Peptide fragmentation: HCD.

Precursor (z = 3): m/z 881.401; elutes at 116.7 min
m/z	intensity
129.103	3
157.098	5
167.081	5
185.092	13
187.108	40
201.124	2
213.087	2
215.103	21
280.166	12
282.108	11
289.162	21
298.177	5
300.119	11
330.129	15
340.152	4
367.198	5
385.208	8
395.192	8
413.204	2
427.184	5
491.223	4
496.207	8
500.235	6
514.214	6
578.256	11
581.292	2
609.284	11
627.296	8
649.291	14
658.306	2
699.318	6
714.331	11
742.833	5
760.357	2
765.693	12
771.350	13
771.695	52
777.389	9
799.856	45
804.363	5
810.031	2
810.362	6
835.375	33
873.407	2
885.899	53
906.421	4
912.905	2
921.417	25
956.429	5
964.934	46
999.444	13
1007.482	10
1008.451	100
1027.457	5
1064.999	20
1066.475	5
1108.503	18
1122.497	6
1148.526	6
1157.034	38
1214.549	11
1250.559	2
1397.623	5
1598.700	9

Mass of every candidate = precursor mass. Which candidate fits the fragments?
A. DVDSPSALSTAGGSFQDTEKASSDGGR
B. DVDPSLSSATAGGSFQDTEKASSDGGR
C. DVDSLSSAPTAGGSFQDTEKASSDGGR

Answer: B (DVDPSLSSATAGGSFQDTEKASSDGGR). Compare the matched b and y ions: 23 for A, 30 for B and 21 for C.

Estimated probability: 0.99
Peak assignments:
internal-PS-CO	157.098
internal-PS-H2O	167.081
internal-PS	185.092
a2	187.108
internal-SL	201.124
internal-DP	213.087
b2	215.103
internal-PSL-H2O	280.166
internal-DPS-H2O	282.108
y3	289.162
internal-PSL	298.177
internal-DPS	300.119
b3	330.129
internal-PSLS	385.208
internal-DPSL	413.204
b4	427.184
y5	491.223
b5-H2O	496.207
b5	514.214
y6	578.256
b6-H2O	609.284
b6	627.296
y7	649.291
y13^2	699.318
b7	714.331
y14^2	742.833
y8-NH3	760.357
y15^2	771.350
y24^3	771.695
y8	777.389
y16^2	799.856
y25^3	810.031
y25^3 iso1	810.362
y17^2	835.375
y18^2	885.899
y9	906.421
y19-NH3^2	912.905
y19^2	921.417
y20-NH3^2	956.429
y20^2	964.934
y21-H2O^2	999.444
y10	1007.482
y21^2	1008.451
y22^2	1064.999
y23^2	1108.503
y11	1122.497
y24-NH3^2	1148.526
y24^2	1157.034
y25^2	1214.549
y12	1250.559
y13	1397.623
y16	1598.700